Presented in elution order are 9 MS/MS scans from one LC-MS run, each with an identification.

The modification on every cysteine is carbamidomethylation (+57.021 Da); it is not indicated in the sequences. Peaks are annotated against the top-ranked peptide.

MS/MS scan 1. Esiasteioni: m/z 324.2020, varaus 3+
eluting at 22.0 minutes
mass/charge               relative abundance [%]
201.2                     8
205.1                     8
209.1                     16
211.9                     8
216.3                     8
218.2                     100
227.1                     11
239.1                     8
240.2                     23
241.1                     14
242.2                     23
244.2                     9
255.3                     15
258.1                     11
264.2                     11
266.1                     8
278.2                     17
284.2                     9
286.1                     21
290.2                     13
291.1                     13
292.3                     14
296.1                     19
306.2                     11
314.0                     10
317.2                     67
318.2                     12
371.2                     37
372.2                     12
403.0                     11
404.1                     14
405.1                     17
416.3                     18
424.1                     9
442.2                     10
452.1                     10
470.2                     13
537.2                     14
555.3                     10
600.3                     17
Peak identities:
| m/z | ion |
|---|---|
| 218.2 | y2 |
| 242.2 | b2 |
| 278.2 | b5++ |
| 317.2 | y3 |
| 371.2 | b3 |
| 372.2 | b3 iso1 |
| 416.3 | y4 |
| 555.3 | b5 |
| 600.3 | y6 |
Candidate: LKEPSVVAK (confidence 0.98)
Explained intensity: 44%
Bond coverage: 5 of 8
Observed mass: 969.584 Da

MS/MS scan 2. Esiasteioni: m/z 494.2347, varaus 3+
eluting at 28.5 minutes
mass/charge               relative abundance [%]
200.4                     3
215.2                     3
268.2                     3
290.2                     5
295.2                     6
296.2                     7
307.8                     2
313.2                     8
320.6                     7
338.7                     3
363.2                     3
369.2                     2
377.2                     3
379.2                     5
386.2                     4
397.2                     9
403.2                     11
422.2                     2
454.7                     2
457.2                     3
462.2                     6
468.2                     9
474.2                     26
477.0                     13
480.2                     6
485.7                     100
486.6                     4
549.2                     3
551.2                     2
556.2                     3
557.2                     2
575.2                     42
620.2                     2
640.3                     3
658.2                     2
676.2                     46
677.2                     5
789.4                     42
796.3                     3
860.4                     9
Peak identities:
| m/z | ion |
|---|---|
| 363.2 | y3 |
| 403.2 | b7++ |
| 457.2 | b4 |
| 549.2 | y4 |
| 556.2 | b5 |
| 620.2 | y5 |
Candidate: TAHFVM(+15.99)TGAWSEK (confidence 0.90)
Explained intensity: 6%
Bond coverage: 6 of 12
Observed mass: 1479.682 Da

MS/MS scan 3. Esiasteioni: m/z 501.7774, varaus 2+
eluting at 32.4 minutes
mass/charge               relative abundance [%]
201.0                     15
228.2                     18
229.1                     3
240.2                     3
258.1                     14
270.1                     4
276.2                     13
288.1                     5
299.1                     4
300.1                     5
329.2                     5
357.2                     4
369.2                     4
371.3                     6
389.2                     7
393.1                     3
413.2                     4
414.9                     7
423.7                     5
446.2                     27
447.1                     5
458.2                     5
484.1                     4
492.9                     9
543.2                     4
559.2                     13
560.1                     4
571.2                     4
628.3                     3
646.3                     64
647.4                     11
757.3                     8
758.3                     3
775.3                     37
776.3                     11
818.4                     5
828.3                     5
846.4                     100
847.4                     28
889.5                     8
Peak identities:
| m/z | ion |
|---|---|
| 228.2 | b3 |
| 258.1 | y2-H2O |
| 276.2 | y2 |
| 329.2 | a4 |
| 357.2 | b4 |
| 371.3 | y3-H2O |
| 389.2 | y3 |
| 423.7 | y8++ |
| 446.2 | y4 |
| 447.1 | y4 iso1 |
| 492.9 | precursor-H2O++ |
| 559.2 | y5 |
| 560.1 | y5 iso1 |
| 628.3 | y6-H2O |
| 646.3 | y6 |
| 647.4 | y6 iso1 |
| 757.3 | y7-H2O |
| 775.3 | y7 |
| 776.3 | y7 iso1 |
| 846.4 | y8 |
| 847.4 | y8 iso1 |
Candidate: GVAESLGLEK (confidence 0.99)
Explained intensity: 81%
Bond coverage: 7 of 9
Observed mass: 1001.540 Da

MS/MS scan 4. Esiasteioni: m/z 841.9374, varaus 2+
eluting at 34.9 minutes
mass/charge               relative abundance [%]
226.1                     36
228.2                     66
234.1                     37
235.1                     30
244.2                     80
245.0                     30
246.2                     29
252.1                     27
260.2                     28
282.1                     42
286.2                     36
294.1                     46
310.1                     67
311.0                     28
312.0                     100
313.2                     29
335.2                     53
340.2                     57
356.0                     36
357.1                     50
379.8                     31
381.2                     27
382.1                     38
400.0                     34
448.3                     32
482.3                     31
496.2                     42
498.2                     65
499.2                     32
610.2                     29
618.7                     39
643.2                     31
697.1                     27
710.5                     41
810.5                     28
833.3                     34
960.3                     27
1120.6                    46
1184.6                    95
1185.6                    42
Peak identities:
| m/z | ion |
|---|---|
| 234.1 | y2 |
| 286.2 | b3 |
| 335.2 | y3 |
| 400.0 | b4 |
| 448.3 | y4 |
| 482.3 | b5-NH3 |
| 643.2 | b7 |
| 833.3 | precursor-H2O++ |
| 960.3 | b10-H2O |
| 1184.6 | y12 |
| 1185.6 | y12 iso1 |
Candidate: TALNVSGSM(+15.99)TSGLITSK (confidence 0.99)
Explained intensity: 27%
Bond coverage: 7 of 16
Observed mass: 1681.860 Da

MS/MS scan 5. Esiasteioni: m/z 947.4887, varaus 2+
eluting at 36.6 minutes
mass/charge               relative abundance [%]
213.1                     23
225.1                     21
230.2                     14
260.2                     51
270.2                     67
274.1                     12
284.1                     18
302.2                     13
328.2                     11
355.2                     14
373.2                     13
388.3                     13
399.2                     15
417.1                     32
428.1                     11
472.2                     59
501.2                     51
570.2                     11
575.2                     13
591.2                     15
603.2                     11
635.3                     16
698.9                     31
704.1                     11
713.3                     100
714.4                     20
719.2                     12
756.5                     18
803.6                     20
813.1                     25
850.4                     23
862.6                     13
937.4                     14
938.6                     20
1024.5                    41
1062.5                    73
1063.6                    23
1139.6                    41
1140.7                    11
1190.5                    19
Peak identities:
| m/z | ion |
|---|---|
| 270.2 | b3 |
| 274.1 | y2 |
| 355.2 | a4 |
| 388.3 | y3 |
| 501.2 | y4 |
| 570.2 | y10++ |
| 698.9 | y13++ |
| 713.3 | y6 |
| 714.4 | y6 iso1 |
| 756.5 | y14++ |
| 813.1 | y15++ |
| 850.4 | y7 |
| 862.6 | y16++ |
| 937.4 | y8 |
| 938.6 | precursor-H2O++ |
| 1024.5 | y9 |
| 1139.6 | y10 |
| 1140.7 | y10 iso1 |
Candidate: VAVIDSGIDSSHPDLNVR (confidence 0.99)
Explained intensity: 52%
Bond coverage: 12 of 17
Observed mass: 1892.963 Da

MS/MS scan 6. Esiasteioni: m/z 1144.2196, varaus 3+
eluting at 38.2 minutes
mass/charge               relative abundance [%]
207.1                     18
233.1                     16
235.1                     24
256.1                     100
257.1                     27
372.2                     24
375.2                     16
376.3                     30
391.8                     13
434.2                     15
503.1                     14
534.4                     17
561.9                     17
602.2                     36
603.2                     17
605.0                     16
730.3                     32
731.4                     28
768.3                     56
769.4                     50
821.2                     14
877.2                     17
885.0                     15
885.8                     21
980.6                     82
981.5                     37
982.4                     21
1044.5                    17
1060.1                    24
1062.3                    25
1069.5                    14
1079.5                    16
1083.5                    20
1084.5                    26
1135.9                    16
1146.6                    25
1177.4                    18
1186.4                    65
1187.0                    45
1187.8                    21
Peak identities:
| m/z | ion |
|---|---|
| 256.1 | b3 |
| 375.2 | y3 |
| 768.3 | y6 |
| 821.2 | y14++ |
| 885.0 | y15++ |
| 980.6 | y8 |
| 981.5 | y8 iso1 |
| 1044.5 | b10-NH3 |
| 1079.5 | y9 |
| 1083.5 | b19++ |
Candidate: ALAYGEQTNIPHHMVKPYDGEVPDYTESLR (confidence 0.90)
Explained intensity: 34%
Bond coverage: 8 of 29
Observed mass: 3429.637 Da

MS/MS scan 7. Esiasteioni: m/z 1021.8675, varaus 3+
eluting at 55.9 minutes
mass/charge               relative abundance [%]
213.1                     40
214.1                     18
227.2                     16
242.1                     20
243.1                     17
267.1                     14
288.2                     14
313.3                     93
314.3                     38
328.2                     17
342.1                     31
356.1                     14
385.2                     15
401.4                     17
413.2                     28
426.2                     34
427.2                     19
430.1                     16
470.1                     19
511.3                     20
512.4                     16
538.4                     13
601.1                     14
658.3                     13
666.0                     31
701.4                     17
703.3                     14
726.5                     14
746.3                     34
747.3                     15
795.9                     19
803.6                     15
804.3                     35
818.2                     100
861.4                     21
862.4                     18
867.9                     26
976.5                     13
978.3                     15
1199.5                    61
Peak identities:
| m/z | ion |
|---|---|
| 288.2 | y2 |
| 313.3 | b3 |
| 401.4 | y3 |
| 426.2 | b4 |
| 511.3 | a5 |
| 666.0 | y12++ |
| 746.3 | y6 |
| 747.3 | y6 iso1 |
| 818.2 | b14++ |
| 861.4 | y7 |
| 867.9 | b15++ |
| 976.5 | y8 |
Candidate: ALQILEEHGLTYEHVPSGIDDMTIILR (confidence 0.90)
Explained intensity: 42%
Bond coverage: 9 of 26
Observed mass: 3062.581 Da

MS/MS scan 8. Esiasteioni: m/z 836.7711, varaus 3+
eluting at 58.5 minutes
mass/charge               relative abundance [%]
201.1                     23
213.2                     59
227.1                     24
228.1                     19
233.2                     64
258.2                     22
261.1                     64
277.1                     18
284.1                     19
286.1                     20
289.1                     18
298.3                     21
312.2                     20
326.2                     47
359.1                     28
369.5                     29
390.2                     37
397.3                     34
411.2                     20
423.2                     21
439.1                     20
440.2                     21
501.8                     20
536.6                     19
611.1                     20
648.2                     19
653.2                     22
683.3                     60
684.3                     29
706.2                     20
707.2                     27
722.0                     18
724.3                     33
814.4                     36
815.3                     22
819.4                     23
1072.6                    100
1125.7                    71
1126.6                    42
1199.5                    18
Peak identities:
| m/z | ion |
|---|---|
| 213.2 | b2 |
| 258.2 | y2-H2O |
| 298.3 | a3 |
| 326.2 | b3 |
| 423.2 | y3 |
| 683.3 | y5 |
| 684.3 | y5 iso1 |
| 707.2 | y11++ |
| 814.4 | y6 |
| 815.3 | y6 iso1 |
| 1125.7 | y9 |
| 1126.6 | y9 iso1 |
Candidate: VIILAGTNIAECQPTIMPYFEK (confidence 0.90)
Explained intensity: 37%
Bond coverage: 7 of 21
Observed mass: 2507.291 Da

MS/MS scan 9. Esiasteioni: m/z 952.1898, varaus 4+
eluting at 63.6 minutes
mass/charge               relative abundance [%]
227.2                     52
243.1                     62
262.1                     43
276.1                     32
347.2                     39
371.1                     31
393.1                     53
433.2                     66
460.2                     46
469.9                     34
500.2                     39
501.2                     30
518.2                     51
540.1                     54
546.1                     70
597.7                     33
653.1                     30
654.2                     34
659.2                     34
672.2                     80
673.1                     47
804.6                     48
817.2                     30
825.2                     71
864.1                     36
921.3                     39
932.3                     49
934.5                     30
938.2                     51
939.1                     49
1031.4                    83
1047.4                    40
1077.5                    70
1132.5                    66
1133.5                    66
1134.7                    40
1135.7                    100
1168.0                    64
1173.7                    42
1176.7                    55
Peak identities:
| m/z | ion |
|---|---|
| 262.1 | b2 |
| 276.1 | y2 |
| 347.2 | y3 |
| 393.1 | b3 |
| 460.2 | y4 |
| 540.1 | b4 |
| 653.1 | b5 |
| 672.2 | y6 |
| 825.2 | b7 |
| 932.3 | y15++ |
| 938.2 | b8 |
| 1168.0 | y19++ |
Candidate: M(+15.99)NMFIGDILEEYNQNDWYELNKDELPDLAEK (confidence 0.85)
Explained intensity: 31%
Bond coverage: 12 of 30
Observed mass: 3804.730 Da

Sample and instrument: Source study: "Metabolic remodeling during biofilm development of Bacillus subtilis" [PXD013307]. Sampled organism(s): Bacillus subtilis subsp. subtilis NCIB 3610 = ATCC 6051 = DSM 10. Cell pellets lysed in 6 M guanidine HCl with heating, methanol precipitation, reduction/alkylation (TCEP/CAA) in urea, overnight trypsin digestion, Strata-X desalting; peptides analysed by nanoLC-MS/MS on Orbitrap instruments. Sample details: strain: NCIB 3610; material: pellicle biofilm cells; time: 28 h. Peptides were generated by digestion with trypsin. Ion dissociation was performed by HCD. Fragment m/z values are accurate only to about 0.5.